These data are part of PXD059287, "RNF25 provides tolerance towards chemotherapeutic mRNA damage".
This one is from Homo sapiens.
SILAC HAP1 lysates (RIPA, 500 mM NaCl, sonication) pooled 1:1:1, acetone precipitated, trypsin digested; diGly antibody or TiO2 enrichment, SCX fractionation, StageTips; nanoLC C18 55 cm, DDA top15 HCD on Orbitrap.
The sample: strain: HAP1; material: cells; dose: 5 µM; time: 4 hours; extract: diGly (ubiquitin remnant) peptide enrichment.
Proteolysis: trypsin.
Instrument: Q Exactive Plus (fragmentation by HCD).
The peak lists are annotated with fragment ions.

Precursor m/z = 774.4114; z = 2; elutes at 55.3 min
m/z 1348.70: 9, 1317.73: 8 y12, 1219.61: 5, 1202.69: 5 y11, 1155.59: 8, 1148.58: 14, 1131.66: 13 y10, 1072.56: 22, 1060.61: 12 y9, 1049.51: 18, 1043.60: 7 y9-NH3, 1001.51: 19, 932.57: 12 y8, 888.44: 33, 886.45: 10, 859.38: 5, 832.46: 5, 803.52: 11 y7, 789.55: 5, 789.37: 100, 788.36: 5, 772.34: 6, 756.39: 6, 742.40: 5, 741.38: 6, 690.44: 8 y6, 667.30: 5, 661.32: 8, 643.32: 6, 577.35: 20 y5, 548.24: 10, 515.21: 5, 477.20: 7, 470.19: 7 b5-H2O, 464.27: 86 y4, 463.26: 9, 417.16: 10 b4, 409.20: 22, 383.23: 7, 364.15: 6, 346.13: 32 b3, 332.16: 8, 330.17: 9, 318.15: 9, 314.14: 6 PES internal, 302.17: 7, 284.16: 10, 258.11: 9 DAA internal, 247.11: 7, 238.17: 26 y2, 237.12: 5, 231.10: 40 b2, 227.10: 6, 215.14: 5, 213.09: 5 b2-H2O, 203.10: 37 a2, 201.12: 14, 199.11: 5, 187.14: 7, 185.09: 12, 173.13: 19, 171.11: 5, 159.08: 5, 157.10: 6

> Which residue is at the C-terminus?
Lysine [K].

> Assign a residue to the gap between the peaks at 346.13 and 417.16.
Gap: 71.03 | Match: alanine (A) | Residue mass: 71.04

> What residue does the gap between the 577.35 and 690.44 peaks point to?
Delta = 113.09; match: leucine or isoleucine (L/I) (residue mass 113.08).

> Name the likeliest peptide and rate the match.
1) TEDAAQELLLPESK[+4.0251] | almost certain, 99%